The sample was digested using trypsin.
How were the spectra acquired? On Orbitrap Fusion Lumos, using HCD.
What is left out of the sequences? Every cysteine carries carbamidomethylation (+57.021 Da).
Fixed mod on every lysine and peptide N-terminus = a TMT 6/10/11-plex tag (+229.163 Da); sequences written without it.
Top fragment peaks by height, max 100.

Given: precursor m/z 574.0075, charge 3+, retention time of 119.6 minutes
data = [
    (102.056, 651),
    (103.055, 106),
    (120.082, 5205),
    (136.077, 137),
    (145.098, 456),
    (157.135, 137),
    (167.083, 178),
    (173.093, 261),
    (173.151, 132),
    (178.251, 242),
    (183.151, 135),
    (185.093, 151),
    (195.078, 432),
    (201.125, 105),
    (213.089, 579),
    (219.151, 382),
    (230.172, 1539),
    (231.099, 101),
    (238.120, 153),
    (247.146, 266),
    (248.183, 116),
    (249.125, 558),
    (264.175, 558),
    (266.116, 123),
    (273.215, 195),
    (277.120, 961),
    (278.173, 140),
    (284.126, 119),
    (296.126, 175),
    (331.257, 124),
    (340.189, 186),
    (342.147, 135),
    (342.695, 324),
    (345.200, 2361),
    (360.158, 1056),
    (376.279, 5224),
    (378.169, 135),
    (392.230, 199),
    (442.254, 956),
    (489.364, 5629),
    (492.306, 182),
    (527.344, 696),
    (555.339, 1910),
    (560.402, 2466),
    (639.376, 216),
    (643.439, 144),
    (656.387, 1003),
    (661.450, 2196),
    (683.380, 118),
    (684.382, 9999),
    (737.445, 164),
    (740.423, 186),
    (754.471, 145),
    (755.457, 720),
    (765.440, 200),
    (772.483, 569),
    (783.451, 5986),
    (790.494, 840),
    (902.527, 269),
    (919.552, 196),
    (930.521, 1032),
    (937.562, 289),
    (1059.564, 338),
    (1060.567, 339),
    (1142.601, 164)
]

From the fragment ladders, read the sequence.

At charge 3+, a precursor m/z of 574.0075 gives a neutral mass of 1719.001 Da.

y-ion series, C-terminus onward, starting at 19.018 (water plus a proton):
y1 376.279: +357.261 = K(+229.16)
y2 489.364: +113.085 = L/I
y3 560.402: +71.038 = A
y4 661.450: +101.048 = T
y5 790.494: +129.044 = E
y6 937.562: +147.068 = F
MH+ minus the last y ion: 782.45 = an unresolved gap

b series from the N-terminal end, starting value H+ (1.007):
b1 345.200: +344.193 = D with the terminal +229.16
b2 442.254: +97.054 = P
b3 555.339: +113.085 = L/I
b4 684.382: +129.043 = E
b5 783.451: +99.069 = V
b6 930.521: +147.070 = F
b7 1059.564: +129.043 = E

The match is the peptide DPIEVFETALK. Its calculated mass is 1718.986 Da. The ladders do not distinguish L from I.

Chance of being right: 0.99
Identified fragments: 102.056 -> imm. E, 120.082 -> imm. F, 145.098 -> internal-TA-CO, 173.093 -> internal-TA, 213.089 -> internal-ET-H2O, 219.151 -> internal-VF-CO, 230.172 -> tag ion, 231.099 -> internal-ET, 247.146 -> internal-VF, 249.125 -> internal-FE-CO, 277.120 -> internal-FE, 340.189 -> internal-PIE, 345.200 -> b1, 360.158 -> internal-FET-H2O, 376.279 -> y1, 378.169 -> internal-FET, 442.254 -> b2, 489.364 -> y2, 527.344 -> a3, 555.339 -> b3, 560.402 -> y3, 643.439 -> y4-H2O, 656.387 -> a4, 661.450 -> y4, 684.382 -> b4, 755.457 -> a5, 765.440 -> b5-H2O, 772.483 -> y5-H2O, 783.451 -> b5, 790.494 -> y5, 902.527 -> a6, 919.552 -> y6-H2O, 930.521 -> b6, 937.562 -> y6, 1059.564 -> b7, 1060.567 -> b7 isotope, 1142.601 -> b8-H2O